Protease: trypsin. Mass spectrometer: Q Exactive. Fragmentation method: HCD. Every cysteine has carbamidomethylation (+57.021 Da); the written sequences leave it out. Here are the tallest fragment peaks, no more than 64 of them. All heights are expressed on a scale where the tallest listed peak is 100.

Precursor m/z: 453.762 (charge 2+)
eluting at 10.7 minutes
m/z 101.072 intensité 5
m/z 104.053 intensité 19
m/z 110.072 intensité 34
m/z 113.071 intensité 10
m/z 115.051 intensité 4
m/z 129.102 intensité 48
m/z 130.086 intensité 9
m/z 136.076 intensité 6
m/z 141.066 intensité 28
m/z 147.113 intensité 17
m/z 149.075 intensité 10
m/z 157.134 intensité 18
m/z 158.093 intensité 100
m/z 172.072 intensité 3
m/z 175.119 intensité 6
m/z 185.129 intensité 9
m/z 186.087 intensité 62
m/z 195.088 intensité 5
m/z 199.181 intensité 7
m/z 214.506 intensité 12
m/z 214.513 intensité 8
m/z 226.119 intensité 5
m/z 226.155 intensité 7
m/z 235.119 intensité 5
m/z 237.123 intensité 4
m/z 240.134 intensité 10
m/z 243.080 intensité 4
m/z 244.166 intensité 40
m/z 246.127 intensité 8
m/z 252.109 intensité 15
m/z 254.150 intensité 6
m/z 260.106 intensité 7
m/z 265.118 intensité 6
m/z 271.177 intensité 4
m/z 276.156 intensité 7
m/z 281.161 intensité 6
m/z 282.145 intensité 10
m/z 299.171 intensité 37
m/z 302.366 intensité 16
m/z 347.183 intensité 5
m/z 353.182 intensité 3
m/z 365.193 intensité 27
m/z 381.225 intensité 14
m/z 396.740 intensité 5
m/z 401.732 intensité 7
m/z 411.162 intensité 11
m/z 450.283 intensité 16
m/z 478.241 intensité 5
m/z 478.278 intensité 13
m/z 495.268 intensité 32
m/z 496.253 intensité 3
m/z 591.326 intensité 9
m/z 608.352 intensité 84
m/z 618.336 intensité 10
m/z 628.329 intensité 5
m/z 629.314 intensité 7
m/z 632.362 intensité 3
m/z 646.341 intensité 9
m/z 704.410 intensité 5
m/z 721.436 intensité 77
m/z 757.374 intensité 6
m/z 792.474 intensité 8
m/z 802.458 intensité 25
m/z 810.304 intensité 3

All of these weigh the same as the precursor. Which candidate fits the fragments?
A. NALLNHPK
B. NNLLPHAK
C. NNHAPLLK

A, sequence NALLNHPK. b and y ions matched to peaks: 10 for A, 3 for B and 3 for C.

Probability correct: 99%
Assigned peaks: 110.072 H immonium, 129.102 y1-18, 130.086 y1-17, 147.113 y1, 157.134 int(AL-28), 158.093 a2, 185.129 int(AL), 186.087 b2, 226.155 y2-18, 235.119 int(HP), 244.166 y2, 252.109 int(NH), 271.177 a3, 281.161 b3-18, 282.145 b3-17, 299.171 b3, 365.193 int(LNH), 381.225 y3, 396.740 y7^2+, 478.241 y4-17, 478.278 int(LLNH), 495.268 y4, 591.326 y5-17, 608.352 y5, 704.410 y6-17, 721.436 y6, 792.474 y7